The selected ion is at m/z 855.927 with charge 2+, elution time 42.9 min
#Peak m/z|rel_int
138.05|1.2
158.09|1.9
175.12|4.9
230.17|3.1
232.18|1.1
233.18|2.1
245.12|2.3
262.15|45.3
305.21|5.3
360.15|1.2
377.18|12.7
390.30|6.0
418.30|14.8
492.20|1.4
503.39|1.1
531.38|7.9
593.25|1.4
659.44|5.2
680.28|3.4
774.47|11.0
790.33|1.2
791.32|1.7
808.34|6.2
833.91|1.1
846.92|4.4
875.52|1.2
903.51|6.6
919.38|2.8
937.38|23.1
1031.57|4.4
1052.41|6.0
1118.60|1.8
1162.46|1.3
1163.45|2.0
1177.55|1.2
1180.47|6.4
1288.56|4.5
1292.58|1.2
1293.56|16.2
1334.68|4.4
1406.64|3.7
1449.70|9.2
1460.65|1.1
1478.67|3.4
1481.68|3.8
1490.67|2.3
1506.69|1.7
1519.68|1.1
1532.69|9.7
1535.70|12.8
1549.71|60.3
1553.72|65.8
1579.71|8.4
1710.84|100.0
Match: (+304.21)-LLQDEQSTDDSR
Conf.: high
Modifications: a TMTpro tag on the N-terminus | Calculated monoisotopic mass: 1709.8393 Da | Explained intensity: 63% | Neutral mass: 1709.839 Da
Peaks accounted for: y1+ (175.12), y2+ (262.15), y3+ (377.18), y4+ (492.20), y5+ (593.25), y6+ (680.28), y7+ (808.34), y8+ (937.38), y9+ (1052.41), y10+ (1180.47), y11+ (1293.56), b1+ (418.30), b2+ (531.38), b3+ (659.44), b4+ (774.47), b5+ (903.51), b6+ (1031.57), b7+ (1118.60), b9+ (1334.68), b10+ (1449.70), y1-NH3+ (158.09), y2-NH3+ (245.12), y3-NH3+ (360.15), y7-H2O+ (790.33), y7-NH3+ (791.32), y8-H2O+ (919.38), y10-H2O+ (1162.46), y10-NH3+ (1163.45), a1+ (390.30), a2+ (503.39), a5+ (875.52), p-H2O++ (846.92), p+ (1710.84), intact tag (305.21)

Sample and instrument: Sample species: Rattus norvegicus. Sample details: material: hippocampus; time: aged (70 weeks old at start); tmt mix: ethanol gavage and water gavage rats; fraction: 14. The proteins underwent trypsin digestion. The instrument in this experiment was Q Exactive HF.